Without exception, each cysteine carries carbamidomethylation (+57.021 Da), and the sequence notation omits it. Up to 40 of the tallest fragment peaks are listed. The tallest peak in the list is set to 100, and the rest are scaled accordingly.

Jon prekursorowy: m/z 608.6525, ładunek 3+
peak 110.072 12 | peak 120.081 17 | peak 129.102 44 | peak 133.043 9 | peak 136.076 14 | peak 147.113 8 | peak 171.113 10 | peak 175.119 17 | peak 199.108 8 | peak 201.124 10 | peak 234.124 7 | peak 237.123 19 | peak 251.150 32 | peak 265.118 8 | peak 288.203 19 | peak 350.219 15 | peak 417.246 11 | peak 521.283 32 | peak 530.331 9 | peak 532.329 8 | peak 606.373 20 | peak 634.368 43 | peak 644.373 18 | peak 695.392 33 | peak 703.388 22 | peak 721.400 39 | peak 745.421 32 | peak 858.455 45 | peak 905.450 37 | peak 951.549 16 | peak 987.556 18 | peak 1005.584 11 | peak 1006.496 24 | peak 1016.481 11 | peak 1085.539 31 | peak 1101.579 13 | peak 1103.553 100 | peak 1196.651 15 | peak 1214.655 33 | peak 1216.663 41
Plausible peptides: {"LHVGNISPTCTNLELR": 0.99}
Mods: only the fixed ones
Calculated mass: 1822.9360 Da
Precursor mass error: -0.2 ppm
Protein match: RNA binding motif protein 4B (LOC100859276, A0A8V0X364)
Position in protein: 80-95
Taxon: Gallus gallus
Measured neutral mass: 1822.936 Da
Residues whose order the peaks leave open: L1-H2, G4-N5
Peak assignments: 175.119 -> y1 | 288.203 -> y2 | 417.246 -> y3 | 530.331 -> y4 | 644.373 -> y5 | 745.421 -> y6 | 905.450 -> y7 | 1006.496 -> y8 | 1103.553 -> y9 | 251.150 -> b2 | 350.219 -> b3 | 521.283 -> b5 | 634.368 -> b6 | 721.400 -> b7 | 1085.539 -> y9-18 | 703.388 -> b7-18 | 606.373 -> a6 | 171.113 -> int. PT-28 | 199.108 -> int. PT | 201.124 -> int. IS | 110.072 -> immonium H | 133.043 -> immonium C(cam)

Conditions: Origin (species): Gallus gallus. Conditions of this sample: material: mitotic chromosome scaffold; silac mix: SMC2 on versus SMC2 off. The proteins underwent trypsin digestion. Tandem mass spectra were obtained on LTQ Orbitrap Velos.